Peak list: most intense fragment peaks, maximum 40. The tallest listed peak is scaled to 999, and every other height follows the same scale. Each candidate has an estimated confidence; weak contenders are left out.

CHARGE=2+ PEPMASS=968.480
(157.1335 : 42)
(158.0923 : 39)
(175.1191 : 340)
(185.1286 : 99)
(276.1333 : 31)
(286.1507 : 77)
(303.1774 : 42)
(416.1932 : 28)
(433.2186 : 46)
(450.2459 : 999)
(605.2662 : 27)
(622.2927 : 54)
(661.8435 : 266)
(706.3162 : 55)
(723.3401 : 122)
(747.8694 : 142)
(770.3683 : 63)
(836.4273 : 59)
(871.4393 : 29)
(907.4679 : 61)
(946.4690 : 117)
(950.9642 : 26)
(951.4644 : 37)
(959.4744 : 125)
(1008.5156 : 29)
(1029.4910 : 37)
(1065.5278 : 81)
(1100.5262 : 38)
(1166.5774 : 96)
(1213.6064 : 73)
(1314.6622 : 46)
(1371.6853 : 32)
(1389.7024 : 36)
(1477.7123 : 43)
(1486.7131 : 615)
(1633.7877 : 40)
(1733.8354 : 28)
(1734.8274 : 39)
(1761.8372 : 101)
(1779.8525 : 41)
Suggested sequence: LAAGEGDRTGTAITGDFQR
Confidence: confident
PTMs: none; Cleavages seen: 14 of 18; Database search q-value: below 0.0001; Source protein: Uncharacterized protein (LtaPh_2719700, A0A640KKQ5); Organism: Leishmania tarentolae; Measured neutral mass: 1934.945 Da
Annotation: 450.25 = y3; 1486.71 = b16; 175.12 = y1; 661.84 = y12(2+); 747.87 = y14(2+); 959.47 = prec-H2O(2+); 723.34 = y6; 1761.84 = b18; 185.13 = b2; 1166.58 = y11; 1065.53 = y10; 286.15 = y2-NH3; 1213.61 = b13; 770.37 = b8; 907.47 = y8; 836.43 = y7; 706.32 = y6-NH3; 622.29 = y5; 1314.66 = b14; 433.22 = y3-NH3; 1477.71 = y14-NH3; 157.13 = a2; 303.18 = y2; 1633.79 = b17; 158.09 = y1-NH3; 1734.83 = y17-H2O+i; 1100.53 = b12; 1029.49 = b11; 1371.69 = b15; 276.13 = internal FQ; 1008.52 = y9; 1733.84 = y17-H2O; 605.27 = y5-NH3

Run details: Species listed for the study: Leishmania tarentolae and Trypanosoma cruzi cruzi. Digestion: trypsin. Measurements were performed with Q Exactive as the instrument.